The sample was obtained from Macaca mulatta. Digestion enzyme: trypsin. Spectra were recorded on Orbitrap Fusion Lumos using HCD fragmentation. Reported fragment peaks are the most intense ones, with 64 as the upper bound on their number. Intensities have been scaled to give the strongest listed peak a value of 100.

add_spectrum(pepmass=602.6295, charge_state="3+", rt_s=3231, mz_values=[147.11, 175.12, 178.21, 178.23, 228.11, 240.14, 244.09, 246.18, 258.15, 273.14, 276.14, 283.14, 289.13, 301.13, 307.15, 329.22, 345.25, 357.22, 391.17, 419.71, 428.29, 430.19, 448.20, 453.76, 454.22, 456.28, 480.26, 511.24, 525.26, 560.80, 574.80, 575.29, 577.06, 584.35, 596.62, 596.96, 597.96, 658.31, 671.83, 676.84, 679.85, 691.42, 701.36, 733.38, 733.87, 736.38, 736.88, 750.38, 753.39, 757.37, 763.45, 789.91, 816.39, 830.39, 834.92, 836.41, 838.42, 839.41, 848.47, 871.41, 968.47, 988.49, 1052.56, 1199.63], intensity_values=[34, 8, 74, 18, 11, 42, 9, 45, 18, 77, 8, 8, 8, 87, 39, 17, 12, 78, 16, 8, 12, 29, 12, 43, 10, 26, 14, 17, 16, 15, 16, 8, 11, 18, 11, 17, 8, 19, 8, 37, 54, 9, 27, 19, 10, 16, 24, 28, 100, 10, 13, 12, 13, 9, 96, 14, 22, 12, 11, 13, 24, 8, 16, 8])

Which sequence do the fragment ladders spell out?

Precursor m/z 602.6295, charge 3+, neutral mass 1804.867 Da.

Series: y; read from: C-terminus; start: water plus a proton (19.018):
y1 147.11: +128.09 = K
y2 307.15: +160.04 = C(+57.02)
y3 454.22: +147.07 = F
y4 511.24: +57.02 = G
y5 658.31: +147.07 = F
y6 757.37: +99.06 = V
y7 871.41: +114.04 = N
y8 968.47: +97.06 = P
From the last y ion to the intact peptide (MH+): 837.40 = a stretch that the mass alone does not identify

b ions, from the N-terminus, starting at a proton (1.007):
b2 301.13: +300.12 = maybe H + Y, or N + W; order not shown
b3 448.20: +147.07 = F
b5 701.36: +253.16 = maybe P + R; order not shown
b6 838.42: +137.06 = H

Sequence with mass gaps: (300.12 Da)F(253.16 Da)HPNVFGFC(+57.02)K.

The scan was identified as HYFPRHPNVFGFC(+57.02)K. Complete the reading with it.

300.12: HY, 300.122 by calculation
253.16: PR, 253.154 by calculation
Whole peptide: calculated 1804.862 Da, measured 1804.867.

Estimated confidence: secure
Labelled peaks:
- 753.39: y12++
- 834.92: y13++
- 301.13: b2
- 273.14: a2
- 679.85: y11++
- 307.15: y2
- 676.84: b11++
- 147.11: y1
- 430.19: b3-H2O
- 750.38: b12++
- 701.36: b5
- 968.47: y8
- 838.42: b6
- 658.31: y5
- 511.24: y4
- 596.96: p-NH3+++
- 525.26: b8++
- 574.80: b9++
- 871.41: y7
- 448.20: b3
- 596.62: p-H2O+++
- 454.22: y3
- 757.37: y6
- 830.39: b13++
- 419.71: b6++
- 289.13: y2-H2O